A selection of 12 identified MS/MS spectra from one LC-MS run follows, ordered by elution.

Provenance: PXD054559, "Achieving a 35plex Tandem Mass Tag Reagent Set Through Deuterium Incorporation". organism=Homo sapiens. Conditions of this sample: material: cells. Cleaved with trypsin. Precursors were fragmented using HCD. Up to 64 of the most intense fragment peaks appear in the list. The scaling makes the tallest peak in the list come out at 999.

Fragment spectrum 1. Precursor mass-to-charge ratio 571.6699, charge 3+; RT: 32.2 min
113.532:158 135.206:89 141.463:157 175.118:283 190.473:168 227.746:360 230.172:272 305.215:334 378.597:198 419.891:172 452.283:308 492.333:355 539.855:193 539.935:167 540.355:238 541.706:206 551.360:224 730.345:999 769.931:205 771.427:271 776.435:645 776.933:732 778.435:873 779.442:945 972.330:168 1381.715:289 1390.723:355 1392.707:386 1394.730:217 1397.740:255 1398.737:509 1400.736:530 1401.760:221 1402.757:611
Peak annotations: 175.118 y1, 305.215 whole tag, 452.283 b1, 492.333 b3++, 551.360 b2, 730.345 y7, 769.931 b9++
Ranking:
  (tmtpro)-FVK(tmtpro)PGAENSR (prob. 90%)
Calculated monoisotopic mass: 1711.9866 Da
Error: +0.7 ppm
Order not shown by the fragments: P4-S9

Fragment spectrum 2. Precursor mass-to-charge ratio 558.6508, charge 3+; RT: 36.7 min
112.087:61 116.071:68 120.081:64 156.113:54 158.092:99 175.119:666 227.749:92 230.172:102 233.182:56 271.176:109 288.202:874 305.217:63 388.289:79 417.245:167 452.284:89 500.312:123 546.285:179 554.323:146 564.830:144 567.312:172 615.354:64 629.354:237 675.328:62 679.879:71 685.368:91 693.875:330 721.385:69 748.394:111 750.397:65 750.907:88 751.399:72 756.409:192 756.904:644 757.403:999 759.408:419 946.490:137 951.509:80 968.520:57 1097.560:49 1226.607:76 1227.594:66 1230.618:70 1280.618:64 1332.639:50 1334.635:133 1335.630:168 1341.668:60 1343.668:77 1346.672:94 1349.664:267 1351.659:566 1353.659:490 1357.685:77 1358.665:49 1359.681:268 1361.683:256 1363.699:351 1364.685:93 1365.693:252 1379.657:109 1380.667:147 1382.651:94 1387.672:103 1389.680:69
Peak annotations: 112.087 imm. R-NH3, 120.081 imm. F, 158.092 y1-NH3, 175.119 y1, 271.176 y2-NH3, 288.202 y2, 305.217 whole tag, 417.245 y3, 452.284 b1, 500.312 b3++, 546.285 y4, 554.323 y6++, 564.830 b4++, 567.312 b2, 629.354 b5++, 675.328 y5, 685.368 b6-NH3++, 693.875 b6++
Ranking:
  (tmtpro)-FDK(tmtpro)EEEIR (prob. 99%)
Calculated monoisotopic mass: 1672.9281 Da
Error: +1.5 ppm
Order not shown by the fragments: none

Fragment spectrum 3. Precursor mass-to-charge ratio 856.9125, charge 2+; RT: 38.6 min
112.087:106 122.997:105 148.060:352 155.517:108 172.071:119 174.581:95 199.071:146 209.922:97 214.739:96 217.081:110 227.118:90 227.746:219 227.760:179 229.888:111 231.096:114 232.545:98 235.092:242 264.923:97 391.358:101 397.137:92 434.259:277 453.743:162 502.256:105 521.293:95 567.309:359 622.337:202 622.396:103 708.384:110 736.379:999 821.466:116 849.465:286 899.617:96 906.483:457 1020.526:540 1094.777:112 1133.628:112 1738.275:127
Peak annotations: 148.060 y1, 172.071 internal GN, 217.081 y2-H2O, 235.092 y2, 434.259 b1, 521.293 b2, 622.337 b3, 708.384 a4, 736.379 b4, 821.466 a5, 849.465 b5, 906.483 b6, 1020.526 b7
Ranking:
  (tmtpro)-ESTNLGNLEESSE (prob. 99%)
Calculated monoisotopic mass: 1711.8073 Da
Error: +1.8 ppm
Order not shown by the fragments: L8-S11

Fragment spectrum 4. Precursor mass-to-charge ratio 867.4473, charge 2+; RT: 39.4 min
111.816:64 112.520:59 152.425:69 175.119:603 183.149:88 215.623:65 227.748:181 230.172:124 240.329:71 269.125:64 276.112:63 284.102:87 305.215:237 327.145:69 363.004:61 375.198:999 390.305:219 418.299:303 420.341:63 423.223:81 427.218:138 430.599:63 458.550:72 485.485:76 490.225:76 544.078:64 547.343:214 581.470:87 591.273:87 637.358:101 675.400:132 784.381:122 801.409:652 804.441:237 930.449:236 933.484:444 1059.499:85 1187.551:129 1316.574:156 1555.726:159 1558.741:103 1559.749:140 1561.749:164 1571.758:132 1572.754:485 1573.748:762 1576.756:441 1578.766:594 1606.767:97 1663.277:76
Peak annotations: 175.119 y1, 305.215 whole tag, 375.198 y3, 390.305 a1, 418.299 b1, 427.218 internal PLTD, 490.225 y4, 547.343 b2, 591.273 y5, 675.400 b3, 784.381 y7-NH3, 801.409 y7, 804.441 b4, 930.449 y8, 933.484 b5, 1059.499 y9, 1187.551 y10
Ranking:
  (tmtpro)-LEQEEPLTDAER (prob. 99%)
Calculated monoisotopic mass: 1732.8804 Da
Error: -0.2 ppm
Order not shown by the fragments: P6-L7, A10-E11

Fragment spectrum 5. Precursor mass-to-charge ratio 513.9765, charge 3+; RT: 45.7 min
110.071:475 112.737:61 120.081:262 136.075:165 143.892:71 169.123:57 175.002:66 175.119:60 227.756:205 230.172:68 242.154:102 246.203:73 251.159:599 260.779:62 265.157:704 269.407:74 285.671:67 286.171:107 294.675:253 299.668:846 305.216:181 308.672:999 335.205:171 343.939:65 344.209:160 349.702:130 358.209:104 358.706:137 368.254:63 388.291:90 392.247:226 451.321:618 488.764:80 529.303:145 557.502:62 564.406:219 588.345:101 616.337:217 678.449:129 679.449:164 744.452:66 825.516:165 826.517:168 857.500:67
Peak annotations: 110.071 imm. H, 120.081 imm. F, 265.157 b2++, 299.668 b3-H2O++, 305.216 whole tag, 308.672 b3++, 358.209 b4++, 392.247 b1, 451.321 y1, 488.764 b6++, 529.303 b2, 564.406 y2, 588.345 a3, 616.337 b3, 678.449 y3, 825.516 y4, 826.517 y4 isotope
Ranking:
  (tmtpro)-SHSVFNIK(tmtpro) (prob. 99%)
Calculated monoisotopic mass: 1538.9066 Da
Error: +0.7 ppm
Order not shown by the fragments: none

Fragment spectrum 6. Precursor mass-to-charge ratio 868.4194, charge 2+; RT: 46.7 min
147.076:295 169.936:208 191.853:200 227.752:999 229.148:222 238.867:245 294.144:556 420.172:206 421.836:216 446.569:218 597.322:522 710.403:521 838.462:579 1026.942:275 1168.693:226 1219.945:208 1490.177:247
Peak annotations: 147.076 y1, 294.144 y2, 597.322 b2, 710.403 b3, 838.462 b4
Ranking:
  (tmtpro)-EYLQM(ox)AQNGSFQ (prob. 90%)
Calculated monoisotopic mass: 1734.8208 Da
Error: +2.0 ppm
Order not shown by the fragments: E1-Y2, M5-S10

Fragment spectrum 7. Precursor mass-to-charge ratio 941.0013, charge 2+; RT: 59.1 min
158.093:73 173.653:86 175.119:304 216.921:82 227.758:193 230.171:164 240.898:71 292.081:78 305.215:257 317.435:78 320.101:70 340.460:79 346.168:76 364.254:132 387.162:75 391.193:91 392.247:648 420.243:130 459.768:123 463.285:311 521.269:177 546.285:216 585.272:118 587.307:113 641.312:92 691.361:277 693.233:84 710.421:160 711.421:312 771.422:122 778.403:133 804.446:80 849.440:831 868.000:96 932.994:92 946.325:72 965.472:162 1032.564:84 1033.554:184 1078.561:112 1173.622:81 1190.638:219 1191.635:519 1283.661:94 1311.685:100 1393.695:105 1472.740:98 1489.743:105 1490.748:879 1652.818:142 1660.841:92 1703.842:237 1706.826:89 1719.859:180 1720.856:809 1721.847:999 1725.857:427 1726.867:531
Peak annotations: 158.093 y1-NH3, 175.119 y1, 305.215 whole tag, 346.168 y3-NH3, 364.254 a1, 392.247 b1, 521.269 y5, 587.307 y12-NH3++, 641.312 internal PSDLLD, 691.361 b4, 778.403 y8, 804.446 b5, 849.440 y9, 1032.564 b7, 1173.622 y12-NH3, 1190.638 b9, 1472.740 y15-NH3, 1489.743 y15
Ranking:
  (tmtpro)-SPSDLLDASAVSATSR (prob. 99%)
Calculated monoisotopic mass: 1879.9812 Da
Error: +3.7 ppm
Order not shown by the fragments: P2-D4, L6-D7, A10-V11, S12-S15

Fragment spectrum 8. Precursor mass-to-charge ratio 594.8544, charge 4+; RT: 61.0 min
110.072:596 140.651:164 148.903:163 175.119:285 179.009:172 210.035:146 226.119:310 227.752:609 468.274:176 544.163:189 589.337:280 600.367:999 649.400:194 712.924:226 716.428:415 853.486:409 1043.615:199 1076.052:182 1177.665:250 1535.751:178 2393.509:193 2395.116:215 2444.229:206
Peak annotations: 110.072 imm. H, 175.119 y1, 226.119 internal PQ, 589.337 y10++, 600.367 b5++, 712.924 b7++, 716.428 y6, 853.486 y7, 1177.665 y10
Ranking:
  (tmtpro)-K(tmtpro)FLSDPQVHTVLVER (prob. 90%)
Calculated monoisotopic mass: 2375.3822 Da
Error: +2.6 ppm
Order not shown by the fragments: K1-D5, P6-Q7, T10-E14

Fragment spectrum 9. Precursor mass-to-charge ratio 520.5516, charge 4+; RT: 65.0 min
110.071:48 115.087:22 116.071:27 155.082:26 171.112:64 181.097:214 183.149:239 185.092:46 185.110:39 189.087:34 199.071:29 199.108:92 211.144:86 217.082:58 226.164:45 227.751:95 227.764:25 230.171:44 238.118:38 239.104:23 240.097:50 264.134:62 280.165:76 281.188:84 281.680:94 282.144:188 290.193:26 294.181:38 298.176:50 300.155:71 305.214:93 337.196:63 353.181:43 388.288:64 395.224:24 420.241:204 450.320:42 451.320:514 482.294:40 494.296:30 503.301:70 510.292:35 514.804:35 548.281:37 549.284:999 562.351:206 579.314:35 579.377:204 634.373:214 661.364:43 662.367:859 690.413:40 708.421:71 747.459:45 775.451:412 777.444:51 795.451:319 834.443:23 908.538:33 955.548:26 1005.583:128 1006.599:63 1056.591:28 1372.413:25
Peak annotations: 171.112 internal PT-CO, 181.097 internal PT-H2O, 183.149 internal LP-CO, 189.087 internal SE-CO, 199.071 internal SE-H2O, 199.108 internal PT, 211.144 internal LP, 217.082 internal SE, 226.164 y1++, 280.165 internal PIS-H2O, 281.680 y2-NH3++, 282.144 internal PTT-H2O, 290.193 y2++, 298.176 internal PIS, 300.155 internal PTT, 305.214 whole tag, 420.241 b1, 451.320 y1, 494.296 y6-H2O++, 503.301 y6++, 510.292 internal PTTPI, 549.284 b2, 562.351 y2-NH3, 579.377 y2, 634.373 a3, 662.367 b3, 690.413 y3-H2O, 708.421 y3, 747.459 a4, 775.451 b4, 777.444 y4-H2O, 795.451 y4, 908.538 y5, 955.548 b6-H2O, 1005.583 y6, 1056.591 b7-H2O
Ranking:
  (tmtpro)-DEILPTTPISEQK(tmtpro) (prob. 99%)
Calculated monoisotopic mass: 2078.1756 Da
Error: +0.8 ppm
Order not shown by the fragments: P5-T7

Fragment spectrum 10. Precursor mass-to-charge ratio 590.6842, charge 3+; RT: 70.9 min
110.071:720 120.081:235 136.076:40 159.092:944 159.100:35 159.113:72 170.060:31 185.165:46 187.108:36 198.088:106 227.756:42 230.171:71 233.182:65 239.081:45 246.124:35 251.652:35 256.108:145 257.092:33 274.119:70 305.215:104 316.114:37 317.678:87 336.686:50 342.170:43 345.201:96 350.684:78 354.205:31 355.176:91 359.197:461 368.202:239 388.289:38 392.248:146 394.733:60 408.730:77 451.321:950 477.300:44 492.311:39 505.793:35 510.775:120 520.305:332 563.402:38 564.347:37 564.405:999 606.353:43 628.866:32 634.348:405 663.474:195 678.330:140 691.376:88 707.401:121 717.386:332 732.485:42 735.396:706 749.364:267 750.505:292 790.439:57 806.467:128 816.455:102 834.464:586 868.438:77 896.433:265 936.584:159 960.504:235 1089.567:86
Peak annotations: 159.092 imm. W, 159.113 internal SV-CO, 187.108 internal SV, 246.124 internal WS-CO, 256.108 internal WS-H2O, 274.119 internal WS, 305.215 whole tag, 392.248 b1, 451.321 y1, 492.311 a2, 520.305 b2, 564.405 y2, 606.353 a3, 634.348 b3, 663.474 y3, 707.401 a4, 717.386 b4-H2O, 735.396 b4, 750.505 y4, 806.467 a5, 816.455 b5-H2O, 834.464 b5, 936.584 y5, 1089.567 b7-H2O
Ranking:
  (tmtpro)-SQNTVWSVIK(tmtpro) (prob. 99%)
Calculated monoisotopic mass: 1769.0333 Da
Error: -1.4 ppm
Order not shown by the fragments: none

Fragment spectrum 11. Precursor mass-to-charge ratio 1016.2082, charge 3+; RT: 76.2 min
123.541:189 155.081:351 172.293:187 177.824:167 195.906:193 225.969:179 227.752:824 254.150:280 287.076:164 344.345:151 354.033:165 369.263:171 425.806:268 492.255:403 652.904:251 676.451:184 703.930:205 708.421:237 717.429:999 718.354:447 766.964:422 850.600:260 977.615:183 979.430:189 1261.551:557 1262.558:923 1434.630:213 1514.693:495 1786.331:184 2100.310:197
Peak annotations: 155.081 internal PG, 254.150 internal VPG, 369.263 b1++, 425.806 b2++, 492.255 y4, 652.904 b6++, 708.421 b7-H2O++, 717.429 b7++, 718.354 y6, 766.964 b8++, 850.600 b2, 1261.551 y11, 1514.693 y14
Ranking:
  (tmtpro)-K(tmtpro)IPLEDEVPGVPGEMEPEPGYR (prob. 90%)
Calculated monoisotopic mass: 3045.5978 Da
Error: +1.6 ppm
Order not shown by the fragments: P3-D6, P9-V11, P12-E16, P17-E18, P19-R22

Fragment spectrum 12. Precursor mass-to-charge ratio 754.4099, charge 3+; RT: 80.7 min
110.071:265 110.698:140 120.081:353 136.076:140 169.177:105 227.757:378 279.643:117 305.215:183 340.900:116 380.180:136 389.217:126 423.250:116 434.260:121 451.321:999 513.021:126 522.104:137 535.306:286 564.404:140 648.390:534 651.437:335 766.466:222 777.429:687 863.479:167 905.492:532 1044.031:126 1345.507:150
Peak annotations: 120.081 imm. F, 305.215 whole tag, 434.260 b1, 451.321 y1, 535.306 b2, 564.404 y2, 648.390 b3, 651.437 y3, 766.466 y4, 777.429 b4, 863.479 y5-NH3, 905.492 b5
Ranking:
  (tmtpro)-ETLEQLSEFNDSLK(tmtpro) (prob. 99%)
Calculated monoisotopic mass: 2260.2084 Da
Error: -0.2 ppm
Order not shown by the fragments: L6-N10